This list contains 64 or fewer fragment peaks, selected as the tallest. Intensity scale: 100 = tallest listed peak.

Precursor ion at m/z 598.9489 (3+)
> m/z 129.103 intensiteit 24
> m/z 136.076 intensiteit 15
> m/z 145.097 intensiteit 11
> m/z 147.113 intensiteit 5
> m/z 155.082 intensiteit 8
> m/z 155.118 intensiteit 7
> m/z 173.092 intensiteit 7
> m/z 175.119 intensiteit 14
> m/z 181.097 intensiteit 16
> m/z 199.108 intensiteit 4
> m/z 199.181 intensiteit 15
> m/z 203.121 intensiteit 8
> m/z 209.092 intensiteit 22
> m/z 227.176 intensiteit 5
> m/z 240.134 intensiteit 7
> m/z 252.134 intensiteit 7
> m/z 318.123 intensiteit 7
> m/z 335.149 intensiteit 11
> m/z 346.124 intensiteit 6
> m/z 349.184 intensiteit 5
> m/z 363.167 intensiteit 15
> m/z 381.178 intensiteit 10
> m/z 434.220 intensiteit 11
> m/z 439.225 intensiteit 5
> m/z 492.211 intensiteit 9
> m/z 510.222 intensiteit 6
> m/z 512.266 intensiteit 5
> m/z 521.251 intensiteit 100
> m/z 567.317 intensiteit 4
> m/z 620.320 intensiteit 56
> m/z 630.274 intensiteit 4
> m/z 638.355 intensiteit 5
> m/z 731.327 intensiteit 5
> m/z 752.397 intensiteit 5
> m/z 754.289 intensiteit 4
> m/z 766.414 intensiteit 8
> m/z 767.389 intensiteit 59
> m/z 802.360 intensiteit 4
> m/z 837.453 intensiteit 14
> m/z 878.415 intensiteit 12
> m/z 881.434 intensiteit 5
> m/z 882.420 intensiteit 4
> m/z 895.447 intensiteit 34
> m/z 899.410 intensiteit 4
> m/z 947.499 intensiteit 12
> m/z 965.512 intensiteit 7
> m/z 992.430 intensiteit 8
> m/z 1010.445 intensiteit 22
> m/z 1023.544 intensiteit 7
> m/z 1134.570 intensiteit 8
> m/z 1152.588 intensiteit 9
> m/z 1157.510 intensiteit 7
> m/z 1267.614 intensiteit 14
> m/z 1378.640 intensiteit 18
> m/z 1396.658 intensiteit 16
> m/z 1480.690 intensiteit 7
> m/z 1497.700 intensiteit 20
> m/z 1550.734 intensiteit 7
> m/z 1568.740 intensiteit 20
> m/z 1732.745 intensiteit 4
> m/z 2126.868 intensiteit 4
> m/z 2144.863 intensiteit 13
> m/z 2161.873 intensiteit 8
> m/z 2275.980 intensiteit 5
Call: EPATEDEKQFVSVC[+57.0215]R
Est. probability: 99%
Mass error: -0.3 ppm
Share of listed intensity explained: 68%
Measured neutral mass: 1793.825 Da
Order taken from the database: E1-P2
Assignments: 521.251 y4, 767.389 y6, 620.320 y5, 895.447 y7, 209.092 b2-18, 1010.445 b9-18, 1497.700 y12, 1568.740 y13, 1378.640 y11-18, 1396.658 y11, 1267.614 y10, 175.119 y1, 878.415 y7-17, 434.220 y3, 145.097 internal AT-28, 335.149 y2, 381.178 b4-18, 1152.588 y9, 155.082 internal AT-18, 1134.570 y9-18, 1157.510 b10-18, 318.123 y2-17, 1550.734 y13-18, 1480.690 y12-17, 1023.544 y8, 173.092 internal AT, 346.124 internal TED, 510.222 b5-18, 439.225 y7-18(2+), 754.289 b7-18, 199.108 a2, 802.360 b14-17(2+)

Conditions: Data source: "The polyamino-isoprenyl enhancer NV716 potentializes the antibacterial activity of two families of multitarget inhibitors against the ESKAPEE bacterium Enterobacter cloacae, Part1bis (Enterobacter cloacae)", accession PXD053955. Organism of origin: Enterobacter cloacae. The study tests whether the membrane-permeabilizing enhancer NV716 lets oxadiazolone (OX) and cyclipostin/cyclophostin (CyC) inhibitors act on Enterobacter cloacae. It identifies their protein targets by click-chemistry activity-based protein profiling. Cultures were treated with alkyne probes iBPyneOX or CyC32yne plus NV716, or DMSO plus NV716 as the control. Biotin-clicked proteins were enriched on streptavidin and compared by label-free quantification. Experimental condition: strain: ATCC 23355; material: cell lysate; extract: streptavidin enrichment of click-labelled proteins. The protease here was trypsin. Tandem mass spectra were obtained on Q Exactive Plus. Charge deconvolution was applied to those fragments whose charge was readable.